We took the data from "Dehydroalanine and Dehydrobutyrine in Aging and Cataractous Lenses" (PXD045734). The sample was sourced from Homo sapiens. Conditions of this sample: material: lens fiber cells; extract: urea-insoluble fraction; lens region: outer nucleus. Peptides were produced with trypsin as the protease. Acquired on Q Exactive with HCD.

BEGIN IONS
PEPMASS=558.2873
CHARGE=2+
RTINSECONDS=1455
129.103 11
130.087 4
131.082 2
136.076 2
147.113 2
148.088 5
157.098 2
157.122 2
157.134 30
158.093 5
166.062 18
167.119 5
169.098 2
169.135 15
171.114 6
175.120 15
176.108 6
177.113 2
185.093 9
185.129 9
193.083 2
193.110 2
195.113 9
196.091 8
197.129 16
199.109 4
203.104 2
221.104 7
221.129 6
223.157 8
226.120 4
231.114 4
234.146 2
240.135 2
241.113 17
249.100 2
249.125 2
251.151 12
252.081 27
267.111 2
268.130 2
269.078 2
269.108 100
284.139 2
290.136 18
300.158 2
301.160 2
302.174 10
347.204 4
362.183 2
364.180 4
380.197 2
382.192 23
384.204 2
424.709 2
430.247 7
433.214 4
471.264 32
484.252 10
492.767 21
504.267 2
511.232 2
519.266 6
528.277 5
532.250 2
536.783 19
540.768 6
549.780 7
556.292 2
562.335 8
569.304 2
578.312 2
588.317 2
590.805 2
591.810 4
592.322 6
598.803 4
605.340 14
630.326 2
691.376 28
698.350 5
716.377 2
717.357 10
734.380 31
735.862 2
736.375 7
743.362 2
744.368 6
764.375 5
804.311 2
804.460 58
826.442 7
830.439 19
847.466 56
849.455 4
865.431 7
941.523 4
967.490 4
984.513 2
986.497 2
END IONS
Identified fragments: y1 175.120 | y3 347.204 | y5 605.340 | y6 734.380 | y7 847.466 | y8^2 492.767 | b2 269.108 | b3 382.192 | b4 511.232 | y1-NH3 158.093 | y5-NH3 588.317 | y6-H2O 716.377 | y6-NH3 717.357 | y7-NH3 830.439 | y8-NH3^2 484.252 | b3-H2O 364.180 | a2 241.113 | internal HLE-H2O 362.183 | internal HLE 380.197
Peptide: MHLESK(carb)ATR (prob. 90%)
Modified residues: carbamylation on K6; Chemical formula: C45H78N16O15S; Precursor mass error: +4.2 ppm; Intensity explained: 38%; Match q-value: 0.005; Source protein: Phakinin (BFSP2, Q13515); Location: 138-146; Measured neutral mass: 1114.560 Da; Residues whose order the peaks leave open: S5-K6, A7-T8